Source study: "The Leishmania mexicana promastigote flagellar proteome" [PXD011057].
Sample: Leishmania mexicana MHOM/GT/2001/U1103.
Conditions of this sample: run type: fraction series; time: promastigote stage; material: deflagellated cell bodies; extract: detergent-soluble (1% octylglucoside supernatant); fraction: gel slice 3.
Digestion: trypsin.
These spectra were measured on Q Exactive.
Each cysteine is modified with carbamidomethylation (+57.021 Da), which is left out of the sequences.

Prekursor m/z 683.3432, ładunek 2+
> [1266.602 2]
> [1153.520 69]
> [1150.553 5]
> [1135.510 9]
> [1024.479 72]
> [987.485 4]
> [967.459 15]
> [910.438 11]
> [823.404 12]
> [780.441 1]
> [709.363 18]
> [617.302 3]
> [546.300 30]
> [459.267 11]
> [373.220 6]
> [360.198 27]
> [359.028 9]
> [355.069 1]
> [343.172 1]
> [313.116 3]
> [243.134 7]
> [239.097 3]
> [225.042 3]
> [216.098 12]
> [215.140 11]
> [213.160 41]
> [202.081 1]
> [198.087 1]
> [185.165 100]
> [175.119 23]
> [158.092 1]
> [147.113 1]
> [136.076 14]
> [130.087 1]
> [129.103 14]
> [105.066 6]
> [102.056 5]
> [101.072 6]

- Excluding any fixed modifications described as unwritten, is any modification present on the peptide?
  No, there is none to report.

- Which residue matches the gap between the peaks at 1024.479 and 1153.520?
  The gap amounts to 129.041; the matching residue is glutamate (E) at residue mass 129.043.

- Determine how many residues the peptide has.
  The peptide is 13 residues long.

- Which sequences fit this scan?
  VLEGGSNYSVGQR
Assignment confidence: 99%

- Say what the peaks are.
  101.072 -> imm Q; 102.056 -> imm E; 136.076 -> imm Y; 158.092 -> y1-NH3; 175.119 -> y1; 185.165 -> a2; 202.081 -> int(SN); 213.160 -> b2; 215.140 -> int(LE-CO); 243.134 -> int(LE); 343.172 -> y3-NH3; 360.198 -> y3; 459.267 -> y4; 546.300 -> y5; 709.363 -> y6; 823.404 -> y7; 910.438 -> y8; 967.459 -> y9; 1024.479 -> y10; 1135.510 -> y11-H2O; 1153.520 -> y11; 1266.602 -> y12

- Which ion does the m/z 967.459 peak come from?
  The peak at m/z 967.459 belongs to y9, i.e. the last 9 residues (GSNYSVGQR), charge 1+.

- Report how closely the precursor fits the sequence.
  A theoretical m/z of 683.3415 puts the error at +2.5 ppm.